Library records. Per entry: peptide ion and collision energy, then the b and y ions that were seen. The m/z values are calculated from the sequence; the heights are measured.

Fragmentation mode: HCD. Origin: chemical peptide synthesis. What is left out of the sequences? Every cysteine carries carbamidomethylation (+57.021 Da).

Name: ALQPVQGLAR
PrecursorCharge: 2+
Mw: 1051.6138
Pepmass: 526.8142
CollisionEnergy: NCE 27
Mz: [175.119,185.128,246.156,272.664,313.187,322.198,359.240,370.724,410.240,416.262,434.754,491.296,544.320,637.367,643.389,740.441,807.472,868.500]
i: [2,20,4,1,17,2,1,15,1,10,7,1,7,1,3,100,1,6]
assignment: ["y_1","b_2","y_2","y_5++","b_3","y_6++","y_3","y_7++","b_4","y_4","y_8++","y_9++","y_5","b_6","y_6","y_7","b_8","y_8"]

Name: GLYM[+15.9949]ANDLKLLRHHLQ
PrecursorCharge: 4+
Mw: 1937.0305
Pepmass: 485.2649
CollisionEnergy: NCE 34
Mz: [147.076,171.113,260.160,334.176,386.580,397.219,402.235,458.777,462.937,481.212,486.616,522.825,534.278,535.628,579.367,589.982,636.880,690.379,693.902,729.420,802.938,803.464,916.548,1044.642,1157.727,1272.754]
i: [36,60,23,10,13,32,2,21,3,3,10,27,14,13,32,8,20,18,31,100,27,42,31,14,4,2]
assignment: ["y_1","b_2","y_2","b_3","y_9+++","y_3","y_6++","y_7++","y_11+++","b_4","y_12+++","y_8++","y_4","y_13+++","y_9++","y_14+++","y_10++","y_5","y_11++","y_12++","y_13++","y_6","y_7","y_8","y_9","y_10"]

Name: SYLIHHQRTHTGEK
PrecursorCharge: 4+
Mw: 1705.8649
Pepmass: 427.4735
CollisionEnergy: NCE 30
Mz: [147.113,251.103,276.155,333.177,364.187,365.188,410.874,414.720,434.225,448.569,478.749,486.264,540.618,547.279,571.283,614.330,615.808,672.350,728.892,956.491,1093.550]
i: [36,24,3,9,2,10,81,3,13,35,22,68,19,99,4,2,100,32,6,7,5]
assignment: ["y_1","b_2","y_2","y_3","b_3","y_9+++","y_10+++","y_7++","y_4","y_11+++","y_8++","y_12+++","y_13+++","y_9++","y_5","b_5","y_10++","y_11++","y_12++","y_8","y_9"]

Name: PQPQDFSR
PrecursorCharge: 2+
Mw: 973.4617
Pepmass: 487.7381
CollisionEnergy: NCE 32
Mz: [175.119,226.119,375.182,409.219,524.246,652.305,749.358,877.416]
i: [11,39,13,8,4,5,100,3]
assignment: ["y_1","b_2","y_6++","y_3","y_4","y_5","y_6","y_7"]

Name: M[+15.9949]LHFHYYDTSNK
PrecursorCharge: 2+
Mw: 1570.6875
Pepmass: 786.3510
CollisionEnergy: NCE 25
Mz: [261.156,348.188,398.186,449.235,545.254,564.262,656.277,656.291,713.298,890.389,1027.448,1123.467,1174.516,1311.546]
i: [10,10,32,54,13,12,100,100,10,16,36,45,15,18]
assignment: ["y_2","y_3","b_3","y_4","b_4","y_5","b_10++","y_10++","b_11++","y_7","y_8","b_8","y_9","b_10"]

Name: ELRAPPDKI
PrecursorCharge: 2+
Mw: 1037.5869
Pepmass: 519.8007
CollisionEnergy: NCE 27
Mz: [132.102,260.197,284.166,399.235,454.253,455.279,470.272,567.325,569.329,640.366,779.405,907.500]
i: [22,76,23,9,34,16,19,11,11,6,100,15]
assignment: ["y_1","y_2","b_5++","b_3","b_8++","y_8++","b_4","b_5","y_5","y_6","b_7","b_8"]

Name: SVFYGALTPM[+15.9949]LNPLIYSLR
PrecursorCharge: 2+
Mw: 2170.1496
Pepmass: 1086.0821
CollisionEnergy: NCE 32
Mz: [175.119,187.108,288.203,334.176,375.235,497.239,538.298,554.261,625.298,651.382,666.871,738.382,839.430,861.519,975.562,1088.646,1332.734,1433.782,1546.866]
i: [35,39,12,65,24,6,60,9,27,14,10,12,12,60,23,11,100,29,12]
assignment: ["y_1","b_2","y_2","b_3","y_3","b_4","y_4","b_5","b_6","y_5","y_11++","b_7","b_8","y_7","y_8","y_9","y_11","y_12","y_13"]

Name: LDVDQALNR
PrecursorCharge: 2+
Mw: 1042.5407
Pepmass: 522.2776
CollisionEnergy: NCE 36
Mz: [175.119,229.118,289.162,301.174,328.187,358.688,402.246,408.222,443.214,473.283,571.272,601.342,642.309,716.369,815.437,869.436,930.464]
i: [20,66,18,1,3,1,26,1,4,50,1,83,1,100,59,1,47]
assignment: ["y_1","b_2","y_2","y_5++","b_3","y_6++","y_3","y_7++","b_4","y_4","b_5","y_5","b_6","y_6","y_7","b_8","y_8"]